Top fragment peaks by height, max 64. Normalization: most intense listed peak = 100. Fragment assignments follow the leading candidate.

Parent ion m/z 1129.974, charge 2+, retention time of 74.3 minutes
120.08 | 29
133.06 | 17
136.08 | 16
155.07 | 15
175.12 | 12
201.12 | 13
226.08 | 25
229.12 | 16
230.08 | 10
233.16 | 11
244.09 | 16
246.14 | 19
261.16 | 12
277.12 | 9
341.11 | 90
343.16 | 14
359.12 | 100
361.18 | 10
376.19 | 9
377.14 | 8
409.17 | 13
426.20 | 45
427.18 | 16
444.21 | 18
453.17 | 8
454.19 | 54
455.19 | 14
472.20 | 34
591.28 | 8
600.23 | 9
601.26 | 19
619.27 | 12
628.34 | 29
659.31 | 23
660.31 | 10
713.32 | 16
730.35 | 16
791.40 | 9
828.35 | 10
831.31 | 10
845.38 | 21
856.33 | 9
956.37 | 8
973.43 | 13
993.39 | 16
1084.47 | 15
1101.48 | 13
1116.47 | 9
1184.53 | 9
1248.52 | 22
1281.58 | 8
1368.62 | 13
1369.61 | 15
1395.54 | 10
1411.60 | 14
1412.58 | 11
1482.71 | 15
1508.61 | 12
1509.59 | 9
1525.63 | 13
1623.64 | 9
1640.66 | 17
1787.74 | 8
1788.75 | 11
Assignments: 120.08: Imm-F, 133.06: y1, 136.08: Imm-Y, 226.08: b2-H2O, 229.12: y2-NH3, 230.08: internal ND, 233.16: internal LF-CO, 244.09: b2, 246.14: y2, 261.16: internal LF, 277.12: internal EF, 341.11: b3-H2O, 343.16: internal NDL, 359.12: b3, 376.19: y3-NH3, 377.14: internal FDN, 444.21: a4, 453.17: internal DAHE, 454.19: b4-H2O, 472.20: b4, 591.28: a5, 601.26: b5-H2O, 619.27: b5, 659.31: y5, 713.32: y6-NH3, 730.35: y6, 828.35: y7-NH3, 831.31: b7-NH3, 845.38: y7, 973.43: y8, 993.39: b8-H2O, 1084.47: y9-NH3, 1101.48: y9, 1184.53: y10-CH4SO, 1248.52: y10, 1411.60: y11, 1508.61: y12-NH3, 1525.63: y12, 1623.64: y13-NH3, 1640.66: y13, 1787.74: y14, 1788.75: y14+i
Matches: {"ENDLFDNYM[+15.9949]QQDAHEFLN": "very high"}
PTMs: oxidation on M9; Calculated monoisotopic mass: 2257.9222 Da; Share of listed intensity explained: 73%; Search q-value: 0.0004; Organism: Homo sapiens; Cleavage: one end was not made by the enzyme; Order not shown by the fragments: E1-N2, H14-F16

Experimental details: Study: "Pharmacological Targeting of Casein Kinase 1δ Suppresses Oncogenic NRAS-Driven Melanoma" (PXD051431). The sample is from Homo sapiens. The sample: material: cells; treatment: bait: FLAG-S-USP46; extract: tandem affinity purification (anti-FLAG then S-protein). The digest was prepared with trypsin. Instrument used: Q Exactive. Fragmentation used: HCD.